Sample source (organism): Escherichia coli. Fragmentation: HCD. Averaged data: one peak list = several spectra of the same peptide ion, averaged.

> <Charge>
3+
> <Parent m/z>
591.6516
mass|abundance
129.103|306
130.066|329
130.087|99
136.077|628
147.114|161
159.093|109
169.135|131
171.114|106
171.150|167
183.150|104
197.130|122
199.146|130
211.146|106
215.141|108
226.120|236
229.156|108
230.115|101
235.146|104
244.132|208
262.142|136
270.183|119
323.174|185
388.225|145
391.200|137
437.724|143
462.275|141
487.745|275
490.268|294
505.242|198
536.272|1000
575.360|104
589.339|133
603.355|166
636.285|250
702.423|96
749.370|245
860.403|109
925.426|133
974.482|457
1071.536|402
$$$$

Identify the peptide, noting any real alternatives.
IGYIGVVPPQIMGWDK
Assignment confidence: 99%
Alternative assignments: none

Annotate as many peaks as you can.
536.272 → y9 2+
136.077 → immonium Y
974.482 → y8
1071.536 → y9
129.103 → y1-H2O
487.745 → y8 2+
636.285 → y5
749.370 → y6
226.120 → internal PQ
244.132 → y2-H2O
505.242 → y4
323.174 → internal PPQ
171.150 → internal VV-CO
603.355 → b6
147.114 → y1
391.200 → internal GYIG
262.142 → y2
169.135 → internal VP-CO
199.146 → internal VV
197.130 → internal VP
270.183 → internal IGV
860.403 → y7-NH3
159.093 → immonium W
171.114 → b2
575.360 → a6
130.087 → y1-NH3
702.423 → b7

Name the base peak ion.
m/z 536.272 is due to y9 2+, that is, the last 9 residues (PPQIMGWDK), charge 2+.

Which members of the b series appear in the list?
b2, b6 and b7.